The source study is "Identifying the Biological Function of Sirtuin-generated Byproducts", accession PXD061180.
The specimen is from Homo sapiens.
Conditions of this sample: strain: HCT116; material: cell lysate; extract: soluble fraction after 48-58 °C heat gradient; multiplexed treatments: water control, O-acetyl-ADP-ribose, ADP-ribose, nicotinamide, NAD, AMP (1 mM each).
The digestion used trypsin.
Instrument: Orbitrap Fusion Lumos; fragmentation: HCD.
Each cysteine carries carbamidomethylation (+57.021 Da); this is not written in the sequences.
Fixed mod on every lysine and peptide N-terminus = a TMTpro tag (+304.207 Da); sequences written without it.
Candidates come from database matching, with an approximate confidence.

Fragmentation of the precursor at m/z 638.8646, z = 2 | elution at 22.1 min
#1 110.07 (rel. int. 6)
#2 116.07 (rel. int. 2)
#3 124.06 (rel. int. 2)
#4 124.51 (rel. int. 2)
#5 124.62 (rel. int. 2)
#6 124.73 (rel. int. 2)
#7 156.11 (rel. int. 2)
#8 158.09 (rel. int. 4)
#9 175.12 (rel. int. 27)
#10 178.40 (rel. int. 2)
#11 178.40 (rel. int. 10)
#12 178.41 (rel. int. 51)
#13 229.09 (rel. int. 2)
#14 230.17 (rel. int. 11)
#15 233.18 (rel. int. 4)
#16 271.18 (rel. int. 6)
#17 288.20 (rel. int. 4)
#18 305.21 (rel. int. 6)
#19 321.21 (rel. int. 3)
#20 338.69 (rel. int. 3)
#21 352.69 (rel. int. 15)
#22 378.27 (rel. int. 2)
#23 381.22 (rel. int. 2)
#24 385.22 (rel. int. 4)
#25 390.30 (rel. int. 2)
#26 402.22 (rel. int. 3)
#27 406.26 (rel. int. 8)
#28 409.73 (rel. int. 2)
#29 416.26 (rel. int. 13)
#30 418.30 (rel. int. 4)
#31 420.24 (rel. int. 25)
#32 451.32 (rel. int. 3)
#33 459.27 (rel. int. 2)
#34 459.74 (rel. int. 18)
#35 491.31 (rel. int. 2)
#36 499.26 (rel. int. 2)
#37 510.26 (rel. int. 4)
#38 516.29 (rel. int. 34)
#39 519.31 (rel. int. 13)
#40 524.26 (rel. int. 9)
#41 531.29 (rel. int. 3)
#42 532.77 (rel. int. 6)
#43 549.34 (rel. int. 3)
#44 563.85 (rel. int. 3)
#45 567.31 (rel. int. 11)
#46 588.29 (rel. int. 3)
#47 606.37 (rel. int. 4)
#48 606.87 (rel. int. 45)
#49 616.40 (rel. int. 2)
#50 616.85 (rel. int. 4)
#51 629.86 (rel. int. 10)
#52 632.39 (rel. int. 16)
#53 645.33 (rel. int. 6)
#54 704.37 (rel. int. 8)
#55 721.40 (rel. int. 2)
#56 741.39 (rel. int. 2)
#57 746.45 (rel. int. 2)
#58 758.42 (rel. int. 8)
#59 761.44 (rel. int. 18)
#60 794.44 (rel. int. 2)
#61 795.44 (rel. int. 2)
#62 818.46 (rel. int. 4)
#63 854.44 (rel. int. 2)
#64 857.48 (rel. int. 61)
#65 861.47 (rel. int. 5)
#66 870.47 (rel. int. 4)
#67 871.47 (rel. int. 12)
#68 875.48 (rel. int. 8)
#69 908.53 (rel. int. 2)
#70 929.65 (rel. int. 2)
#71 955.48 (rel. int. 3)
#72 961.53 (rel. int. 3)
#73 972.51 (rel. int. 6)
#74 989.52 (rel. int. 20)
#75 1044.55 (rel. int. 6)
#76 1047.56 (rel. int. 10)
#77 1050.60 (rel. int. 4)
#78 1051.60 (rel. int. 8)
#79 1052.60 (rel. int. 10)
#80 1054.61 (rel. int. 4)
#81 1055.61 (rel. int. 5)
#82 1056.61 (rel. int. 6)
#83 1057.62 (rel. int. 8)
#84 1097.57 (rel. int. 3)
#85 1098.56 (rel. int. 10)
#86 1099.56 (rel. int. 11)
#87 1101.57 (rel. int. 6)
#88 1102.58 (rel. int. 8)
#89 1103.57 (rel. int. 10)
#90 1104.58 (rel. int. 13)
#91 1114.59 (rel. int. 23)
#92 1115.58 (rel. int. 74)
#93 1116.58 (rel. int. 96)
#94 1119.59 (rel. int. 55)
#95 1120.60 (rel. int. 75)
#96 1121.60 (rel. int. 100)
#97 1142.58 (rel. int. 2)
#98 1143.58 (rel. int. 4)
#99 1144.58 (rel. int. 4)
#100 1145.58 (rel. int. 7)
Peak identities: 175.12 y1, 288.20 y2, 459.27 y4, 516.29 y5, 645.33 y6, 758.42 y7, 857.48 y8, 420.24 b1, 519.31 b2, 632.39 b3, 761.44 b4, 818.46 b5, 875.48 b6, 989.52 b7, 158.09 y1-NH3, 271.18 y2-NH3, 385.22 y3-NH3, 499.26 y5-NH3, 741.39 y7-NH3, 491.31 a2, 961.53 a7, 629.86 prec-H2O++, 229.09 int(GGN), 305.21 intact tag
Peptide: DVLEGGNLR (very strong)
Molecular formula: C48[13C]7H94N14[15N]2O18
Calculated monoisotopic mass: 1275.7108 Da
Precursor mass error: +3.0 ppm
Explained intensity: 25%
From protein: Protein Smaug homolog 2 (SAMD4B, Q5PRF9)
Protein positions: 369-377
Organism: Homo sapiens